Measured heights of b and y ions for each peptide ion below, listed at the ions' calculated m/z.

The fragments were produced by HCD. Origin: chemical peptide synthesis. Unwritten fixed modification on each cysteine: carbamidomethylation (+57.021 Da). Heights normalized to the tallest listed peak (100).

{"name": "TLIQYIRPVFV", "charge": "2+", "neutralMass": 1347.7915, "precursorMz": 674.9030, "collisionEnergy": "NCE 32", "mz": [118.086, 215.139, 265.155, 328.223, 456.282, 461.276, 617.377, 619.345, 730.461, 888.530, 893.524, 1021.583, 1084.651, 1134.667, 1231.720], "intensity": [4, 82, 18, 10, 5, 8, 26, 2, 41, 14, 95, 100, 8, 50, 3], "annotation": ["y1", "b2", "y2", "b3", "b4", "y4", "y5", "b5", "y6", "b7", "y7", "y8", "b9", "y9", "b10"]}

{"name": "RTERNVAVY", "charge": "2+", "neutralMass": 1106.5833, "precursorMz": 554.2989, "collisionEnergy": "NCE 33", "mz": [182.081, 258.156, 272.154, 281.150, 329.175, 352.187, 378.709, 387.199, 414.228, 451.255, 463.762, 543.300, 721.399, 827.448, 850.442, 951.489], "intensity": [46, 6, 17, 26, 36, 2, 19, 21, 91, 2, 100, 7, 20, 6, 9, 25], "annotation": ["y1", "b2", "b4^2", "y2", "b5^2", "y3", "b6^2", "b3", "b7^2", "y4", "b8^2", "b4", "y6", "b7", "y7", "y8"]}

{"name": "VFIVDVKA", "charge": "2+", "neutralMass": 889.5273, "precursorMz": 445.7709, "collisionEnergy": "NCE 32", "mz": [218.150, 247.144, 317.218, 360.228, 432.245, 531.314, 574.324, 644.398, 791.466], "intensity": [95, 100, 64, 11, 38, 71, 9, 73, 28], "annotation": ["y2", "b2", "y3", "b3", "y4", "y5", "b5", "y6", "y7"]}

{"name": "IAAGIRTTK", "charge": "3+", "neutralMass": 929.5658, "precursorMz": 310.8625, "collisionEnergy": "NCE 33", "mz": [147.113, 185.128, 248.160, 309.700, 338.211, 349.208, 373.730, 409.248, 505.309, 675.415, 746.452], "intensity": [15, 6, 6, 2, 12, 8, 24, 3, 17, 100, 37], "annotation": ["y1", "b2", "y2", "y5^2", "y6^2", "y3", "y7^2", "y8^2", "y4", "y6", "y7"]}

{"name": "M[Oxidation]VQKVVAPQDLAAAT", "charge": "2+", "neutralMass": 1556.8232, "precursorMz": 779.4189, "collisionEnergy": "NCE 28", "mz": [120.066, 191.103, 247.111, 262.140, 333.177, 375.170, 435.249, 499.279, 503.265, 556.792, 602.333, 613.334, 648.853, 656.367, 684.371, 701.401, 719.890, 772.439, 786.399, 857.436, 997.550, 1112.577, 1225.661, 1296.698, 1367.735], "intensity": [2, 6, 9, 2, 3, 12, 2, 5, 5, 100, 15, 62, 69, 2, 21, 41, 3, 74, 18, 7, 4, 12, 4, 5, 2], "annotation": ["y1", "y2", "b2", "y3", "y4", "b3", "b8^2", "b9^2", "b4", "b10^2", "b5", "b11^2", "b12^2", "y13^2", "b13^2", "b6", "b14^2", "b7", "y8", "y9", "b9", "b10", "b11", "b12", "b13"]}

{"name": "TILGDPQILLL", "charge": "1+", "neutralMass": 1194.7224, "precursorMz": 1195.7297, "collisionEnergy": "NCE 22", "mz": [500.271, 696.465, 725.383, 811.492, 838.467, 868.514, 951.551, 981.598, 1064.635], "intensity": [5, 71, 20, 4, 91, 7, 95, 16, 100], "annotation": ["b5", "y6", "b7", "y7", "b8", "y8", "b9", "y9", "b10"]}

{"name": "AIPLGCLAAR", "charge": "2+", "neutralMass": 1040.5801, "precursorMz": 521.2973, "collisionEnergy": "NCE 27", "mz": [185.128, 429.237, 647.329, 760.413, 857.466], "intensity": [3, 100, 15, 5, 14], "annotation": ["b2", "y8^2", "y6", "y7", "y8"]}

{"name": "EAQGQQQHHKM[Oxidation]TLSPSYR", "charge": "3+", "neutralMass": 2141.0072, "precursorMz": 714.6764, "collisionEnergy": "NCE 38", "mz": [175.119, 201.087, 261.637, 329.146, 338.182, 514.226, 522.267, 549.784, 609.299, 618.314, 686.843, 722.383, 814.902, 823.431, 970.466, 971.471, 1098.561, 1235.620], "intensity": [42, 19, 5, 16, 5, 15, 99, 15, 100, 28, 15, 73, 5, 81, 32, 22, 20, 8], "annotation": ["y1", "b2", "y4^2", "b3", "y2", "b5", "y4", "y9^2", "y5", "y10^2", "y11^2", "y6", "y13^2", "y7", "y8", "y16^2", "y9", "y10"]}

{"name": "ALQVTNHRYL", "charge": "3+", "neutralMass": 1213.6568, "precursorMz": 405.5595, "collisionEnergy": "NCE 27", "mz": [132.102, 185.128, 294.666, 295.165, 313.187, 351.688, 402.212, 451.266, 451.746, 515.775, 572.317, 588.325, 702.368, 803.416, 902.484], "intensity": [4, 29, 8, 6, 4, 17, 42, 19, 52, 44, 23, 33, 33, 100, 23], "annotation": ["y1", "b2", "y4^2", "y2", "b3", "y5^2", "y6^2", "y3", "y7^2", "y8^2", "y9^2", "y4", "y5", "y6", "y7"]}